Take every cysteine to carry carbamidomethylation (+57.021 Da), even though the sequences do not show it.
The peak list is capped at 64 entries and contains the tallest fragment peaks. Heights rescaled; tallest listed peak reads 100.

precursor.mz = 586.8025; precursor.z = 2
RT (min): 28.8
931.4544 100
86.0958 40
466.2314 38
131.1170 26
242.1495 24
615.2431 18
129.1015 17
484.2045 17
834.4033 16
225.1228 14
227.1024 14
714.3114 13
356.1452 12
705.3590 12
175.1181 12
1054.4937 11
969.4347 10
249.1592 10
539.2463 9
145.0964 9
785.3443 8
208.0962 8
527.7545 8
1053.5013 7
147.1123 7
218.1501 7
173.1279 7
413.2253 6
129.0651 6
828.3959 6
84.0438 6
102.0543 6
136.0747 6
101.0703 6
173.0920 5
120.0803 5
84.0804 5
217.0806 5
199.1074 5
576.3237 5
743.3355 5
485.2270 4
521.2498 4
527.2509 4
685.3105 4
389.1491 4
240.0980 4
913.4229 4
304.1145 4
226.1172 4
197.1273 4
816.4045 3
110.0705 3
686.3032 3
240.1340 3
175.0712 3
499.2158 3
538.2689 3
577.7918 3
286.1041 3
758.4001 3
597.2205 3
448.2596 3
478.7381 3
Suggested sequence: LQPEEQMVAK [99%]
Mods: none
Elemental formula: C50H85N13O17S
Error: -0.2 ppm
Bonds covered: 7 of 9
From protein: Adenylate cyclase, putative (TGME49_270865, S8EYF2)
Position in protein: 1513-1522
Measured neutral mass: 1171.590 Da
Residues whose order the peaks leave open: L1-Q2, M7-V8
Marked peaks: y1 147.1123; y2 218.1501; y4 448.2596; y5 576.3237; y6 705.3590; y7 834.4033; y8 931.4544; y8++ 466.2314; b2 242.1495; y1-H2O 129.1015; y9-H2O++ 521.2498; b2-NH3 225.1228; prec-H2O++ 577.7918; internal PE-CO 199.1074; internal QP 226.1172; internal PE 227.1024; internal PEE 356.1452; internal EQM 389.1491; internal QPEE 484.2045; internal PEEQM 615.2431; internal PEEQMV 714.3114; imm(E-H2O) 84.0438; imm(K-NH3) 84.0804; imm(L/I) 86.0958; imm(Q) 101.0703; imm(E) 102.0543

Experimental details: This sample is of Toxoplasma gondii ME49 origin. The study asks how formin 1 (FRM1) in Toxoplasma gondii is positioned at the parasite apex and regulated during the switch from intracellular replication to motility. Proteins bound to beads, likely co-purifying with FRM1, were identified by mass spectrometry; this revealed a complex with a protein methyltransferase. Sample conditions: strain: ME49; extract: in-gel tryptic digest. Cleavage enzyme: trypsin. MS/MS acquired on Orbitrap Eclipse.